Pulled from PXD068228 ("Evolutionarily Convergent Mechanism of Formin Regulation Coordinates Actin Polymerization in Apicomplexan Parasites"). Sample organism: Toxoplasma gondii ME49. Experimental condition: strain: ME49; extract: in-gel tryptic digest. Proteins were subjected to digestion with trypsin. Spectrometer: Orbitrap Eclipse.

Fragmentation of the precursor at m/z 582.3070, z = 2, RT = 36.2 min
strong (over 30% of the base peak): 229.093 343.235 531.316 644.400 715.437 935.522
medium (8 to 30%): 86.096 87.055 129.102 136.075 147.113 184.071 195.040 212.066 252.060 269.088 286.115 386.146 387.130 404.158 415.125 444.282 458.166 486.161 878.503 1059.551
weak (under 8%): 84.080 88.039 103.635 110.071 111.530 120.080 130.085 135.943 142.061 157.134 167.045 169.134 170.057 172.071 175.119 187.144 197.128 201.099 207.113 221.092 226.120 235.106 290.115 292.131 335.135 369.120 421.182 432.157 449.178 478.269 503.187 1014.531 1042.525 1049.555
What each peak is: 84.080 -> K-17 immonium | 86.096 -> L/I immonium | 87.055 -> a1 | 129.102 -> y1-18 | 130.085 -> y1-17 | 136.075 -> Y immonium | 147.113 -> y1 | 169.134 -> int. PV-28 | 172.071 -> int. NG | 197.128 -> int. PV | 201.099 -> a2 | 207.113 -> int. YA-28 | 212.066 -> b2-17 | 221.092 -> int. GY | 229.093 -> b2 | 235.106 -> int. YA | 269.088 -> b3-17 | 286.115 -> b3 | 292.131 -> int. GYA | 335.135 -> int. NGY | 343.235 -> y3 | 421.182 -> a4 | 432.157 -> b4-17 | 444.282 -> y4 | 449.178 -> b4 | 503.187 -> b5-17 | 531.316 -> y5 | 644.400 -> y6 | 715.437 -> y7 | 878.503 -> y8 | 935.522 -> y9 | 1049.555 -> y10
Peptide: NNGYAISTPVK (confident)
Theoretical neutral mass: 1162.5982 Da | Precursor mass error: +1.0 ppm | Cleavages seen: 9 of 10 | Source protein: 2-oxoisovalerate dehydrogenase subunit alpha (TGME49_239490, S8GG59) | Taxon: Toxoplasma gondii